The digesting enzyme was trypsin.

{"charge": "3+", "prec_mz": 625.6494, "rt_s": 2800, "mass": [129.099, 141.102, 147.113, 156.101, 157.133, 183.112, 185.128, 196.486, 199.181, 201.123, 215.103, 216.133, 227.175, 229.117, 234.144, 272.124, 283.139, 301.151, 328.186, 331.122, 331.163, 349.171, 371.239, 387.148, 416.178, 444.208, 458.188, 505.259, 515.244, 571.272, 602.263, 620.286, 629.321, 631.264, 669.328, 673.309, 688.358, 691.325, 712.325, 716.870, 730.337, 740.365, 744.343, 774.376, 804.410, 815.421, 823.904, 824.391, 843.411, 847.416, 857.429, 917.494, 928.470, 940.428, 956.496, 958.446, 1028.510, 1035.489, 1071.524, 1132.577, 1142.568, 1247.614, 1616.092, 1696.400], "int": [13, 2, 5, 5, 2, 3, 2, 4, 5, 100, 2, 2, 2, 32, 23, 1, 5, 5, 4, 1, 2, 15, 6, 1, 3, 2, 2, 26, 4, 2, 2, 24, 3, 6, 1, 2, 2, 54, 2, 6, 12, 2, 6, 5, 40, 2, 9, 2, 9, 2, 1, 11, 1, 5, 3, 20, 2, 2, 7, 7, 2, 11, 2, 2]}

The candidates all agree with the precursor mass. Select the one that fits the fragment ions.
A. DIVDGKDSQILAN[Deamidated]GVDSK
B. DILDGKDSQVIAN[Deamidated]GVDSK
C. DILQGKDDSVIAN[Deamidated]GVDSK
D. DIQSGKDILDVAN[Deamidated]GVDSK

It's A: DIVDGKDSQILAN[Deamidated]GVDSK. Matching b and y ions: 18 for A, 10 for B, 10 for C and 12 for D.

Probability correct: 0.99
Annotated peaks: y1 at 147.113 | y2 at 234.144 | y3 at 349.171 | y5 at 505.259 | y6 at 620.286 | y7 at 691.325 | y8 at 804.410 | y9 at 917.494 | y11 at 1132.577 | y12 at 1247.614 | y13++ at 688.358 | y14++ at 716.870 | y15++ at 774.376 | y16++ at 823.904 | b2 at 229.117 | b3 at 328.186 | b9 at 958.446 | b10 at 1071.524 | y2-H2O at 216.133 | y3-H2O at 331.163 | y7-H2O at 673.309 | y10-NH3 at 1028.510 | b9-H2O at 940.428 | a2 at 201.123 | internal-LA-CO at 157.133 | internal-LA at 185.128 | internal-IL-CO at 199.181 | internal-VD at 215.103 | internal-IL at 227.175 | internal-VDG at 272.124 | internal-DGK at 301.151 | internal-DSQ at 331.122 | internal-N[Deamidated]GVD at 387.148 | internal-DGKD at 416.178 | internal-DSQI at 444.208